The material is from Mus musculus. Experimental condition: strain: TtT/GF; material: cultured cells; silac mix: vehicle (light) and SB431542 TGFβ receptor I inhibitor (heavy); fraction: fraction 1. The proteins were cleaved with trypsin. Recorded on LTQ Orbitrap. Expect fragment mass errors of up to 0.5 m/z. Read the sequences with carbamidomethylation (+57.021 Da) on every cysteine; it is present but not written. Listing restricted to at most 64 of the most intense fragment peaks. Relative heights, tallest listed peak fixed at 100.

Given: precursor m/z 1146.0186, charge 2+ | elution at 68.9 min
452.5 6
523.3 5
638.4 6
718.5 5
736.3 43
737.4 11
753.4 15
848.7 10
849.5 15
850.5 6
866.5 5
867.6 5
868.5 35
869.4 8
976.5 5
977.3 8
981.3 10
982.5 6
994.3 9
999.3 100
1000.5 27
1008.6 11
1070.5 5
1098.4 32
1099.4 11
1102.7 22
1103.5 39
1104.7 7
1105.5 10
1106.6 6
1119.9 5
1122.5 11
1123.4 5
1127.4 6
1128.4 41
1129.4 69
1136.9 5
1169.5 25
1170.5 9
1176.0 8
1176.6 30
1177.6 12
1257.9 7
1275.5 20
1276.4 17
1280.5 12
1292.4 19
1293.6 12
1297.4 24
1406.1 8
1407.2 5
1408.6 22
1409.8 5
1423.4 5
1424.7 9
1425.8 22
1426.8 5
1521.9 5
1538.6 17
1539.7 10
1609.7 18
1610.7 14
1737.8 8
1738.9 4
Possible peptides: {"QFYDQALQQAVMDDDANNAK[Label:13C(6)]": "99%"}
Chemical formula: C90[13C]6H145N27O36S; Backbone bonds with an ion: 11 of 19; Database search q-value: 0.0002; Source protein: CD81 antigen (Cd81, P35762)
Ion assignments: 523.3 = y_5 | 638.4 = y_6 | 736.3 = b_6-NH3 or y_7-NH3 | 753.4 = y_7 or b_6 | 849.5 = b_7-NH3 | 850.5 = b_7-NH3 isotope | 866.5 = b_7 | 868.5 = y_8 | 976.5 = b_8-H2O | 977.3 = b_8-NH3 | 981.3 = y_9-H2O | 982.5 = y_9-H2O isotope | 994.3 = b_8 | 999.3 = y_9 | 1000.5 = y_9 isotope | 1008.6 = y_18++ | 1098.4 = y_10 | 1099.4 = y_10 isotope | 1105.5 = b_9-NH3 | 1106.6 = b_9-NH3 isotope | 1122.5 = b_9 | 1123.4 = b_9 isotope | 1136.9 = precursor-H2O++ | 1169.5 = y_11 | 1170.5 = y_11 isotope | 1275.5 = b_11-NH3 | 1276.4 = b_11-NH3 isotope | 1280.5 = y_12-NH3 | 1292.4 = b_11 | 1293.6 = b_11 isotope | 1297.4 = y_12 | 1408.6 = y_13-NH3 | 1409.8 = y_13-NH3 isotope | 1423.4 = b_12 | 1425.8 = y_13 | 1426.8 = y_13 isotope | 1538.6 = y_14 or b_13 | 1609.7 = y_15 | 1610.7 = y_15 isotope | 1737.8 = y_16 | 1738.9 = y_16 isotope